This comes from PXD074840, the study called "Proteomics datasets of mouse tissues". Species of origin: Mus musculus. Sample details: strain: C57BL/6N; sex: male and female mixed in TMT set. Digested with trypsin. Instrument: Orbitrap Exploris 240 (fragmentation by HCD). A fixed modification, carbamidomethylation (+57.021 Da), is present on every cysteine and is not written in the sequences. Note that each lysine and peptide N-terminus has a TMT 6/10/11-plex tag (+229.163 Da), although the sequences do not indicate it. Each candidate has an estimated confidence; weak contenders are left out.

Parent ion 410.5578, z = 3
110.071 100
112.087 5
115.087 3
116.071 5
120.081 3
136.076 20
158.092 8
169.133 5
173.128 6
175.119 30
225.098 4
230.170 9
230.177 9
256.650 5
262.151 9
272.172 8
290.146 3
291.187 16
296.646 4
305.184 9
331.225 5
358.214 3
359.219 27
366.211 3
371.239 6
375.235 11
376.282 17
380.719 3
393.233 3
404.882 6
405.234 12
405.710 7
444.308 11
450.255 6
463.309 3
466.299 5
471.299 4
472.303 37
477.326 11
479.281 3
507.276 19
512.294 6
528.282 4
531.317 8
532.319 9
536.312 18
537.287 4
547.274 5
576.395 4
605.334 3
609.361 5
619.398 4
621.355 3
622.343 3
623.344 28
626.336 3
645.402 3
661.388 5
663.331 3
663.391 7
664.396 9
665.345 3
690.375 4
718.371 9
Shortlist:
- YGGPNHISR - near certain
Precursor mass error: +0.0 ppm | Explained intensity: 42% | Bonds covered: 8 of 8 | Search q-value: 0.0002 | Order taken from the database: none
Labelled peaks: 175.12 (y1) | 262.15 (y2) | 375.24 (y3) | 512.29 (y4) | 256.65 (y4^2) | 626.34 (y5) | 393.23 (b1) | 450.26 (b2) | 507.28 (b3) | 718.37 (b5) | 528.28 (b8^2) | 158.09 (y1-NH3) | 479.28 (a3) | 690.38 (a5) | 404.88 (precursor-NH3^3) | 110.07 (immonium H) | 112.09 (immonium R-NH3) | 136.08 (immonium Y) | 230.17 (whole tag)